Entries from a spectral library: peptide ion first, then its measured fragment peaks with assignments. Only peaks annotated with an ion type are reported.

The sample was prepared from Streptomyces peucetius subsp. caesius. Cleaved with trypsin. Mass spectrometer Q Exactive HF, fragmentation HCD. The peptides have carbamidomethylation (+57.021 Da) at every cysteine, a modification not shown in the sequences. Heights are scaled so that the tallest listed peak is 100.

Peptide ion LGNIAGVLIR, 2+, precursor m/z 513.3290
{72.081, 12} <V immonium>
{86.097, 90} <L/I immonium>
{87.056, 32} <N immonium>
{143.118, 9} <a2+>
{157.133, 5} <IA-CO internal>
{171.113, 21} <b2+>
{172.072, 6} <GN internal>
{175.119, 26} <y1+>
{185.128, 5} <IA internal>
{200.140, 23} <NI-CO internal>
{228.135, 10} <NI internal>
{257.161, 5} <a3+>
{270.182, 4} <GVL internal>
{271.178, 5} <y2-NH3+>
{285.156, 66} <b3+>
{288.203, 7} <y2+>
{341.218, 5} <IAGV internal>
{356.193, 7} <GNIA internal>
{384.263, 3} <y3-NH3+>
{401.288, 11} <y3+>
{500.356, 5} <y4+>
{557.378, 59} <y5+>
{628.415, 100} <y6+>
{741.499, 15} <y7+>
{855.538, 5} <y8+>
{912.565, 10} <y9+>
Match confidence: 99%

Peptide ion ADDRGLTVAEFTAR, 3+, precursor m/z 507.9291
{120.081, 50} <F immonium>
{158.092, 19} <y1-NH3+>
{175.119, 76} <y1+>
{246.156, 23} <y2+>
{347.205, 29} <y3+>
{494.273, 98} <y4+>
{605.303, 15} <y5-H2O+>
{623.317, 68} <y5+>
{628.302, 15} <b6+>
{694.352, 100} <y6+>
{711.345, 48} <b7-H2O+>
{729.354, 46} <b7+>
{793.420, 14} <y7+>
{800.423, 22} <a8+>
{828.420, 18} <b8+>
{899.462, 14} <b9+>
Match confidence: 99%